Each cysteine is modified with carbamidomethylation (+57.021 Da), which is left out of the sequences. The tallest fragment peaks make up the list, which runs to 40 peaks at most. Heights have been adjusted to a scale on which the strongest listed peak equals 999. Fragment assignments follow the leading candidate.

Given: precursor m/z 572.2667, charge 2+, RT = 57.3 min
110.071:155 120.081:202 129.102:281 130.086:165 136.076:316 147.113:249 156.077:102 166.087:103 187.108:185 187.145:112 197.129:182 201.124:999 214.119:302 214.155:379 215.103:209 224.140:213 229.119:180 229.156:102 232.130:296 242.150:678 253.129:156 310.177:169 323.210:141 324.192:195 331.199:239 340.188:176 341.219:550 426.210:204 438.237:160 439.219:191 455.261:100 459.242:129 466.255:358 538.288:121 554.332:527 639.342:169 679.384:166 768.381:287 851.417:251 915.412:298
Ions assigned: 201.12 a2 | 136.08 imm Y | 915.41 y7 | 768.38 y6 | 129.10 y1-18 | 851.42 y7-64 | 147.11 y1 | 229.12 b2 | 310.18 y2 | 639.34 y5 | 130.09 y1-17 | 538.29 y4
ID: DLM[Oxidation]ETDLYK
Confidence: 0.99
Next best: nothing close
PTMs: oxidation on M3
Theoretical neutral mass: 1142.5165 Da
Error: +2.0 ppm
Explained intensity: 35%
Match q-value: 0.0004
Observed mass: 1142.519 Da
Peptide ends: one end was not made by the enzyme

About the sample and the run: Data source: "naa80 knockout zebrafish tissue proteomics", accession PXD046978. Material from Danio rerio was analysed. Conditions of this sample: material: gut; genotype: wild type. The protein sample was treated with trypsin for digestion. Spectra from Orbitrap Exploris 480, fragmentation method HCD.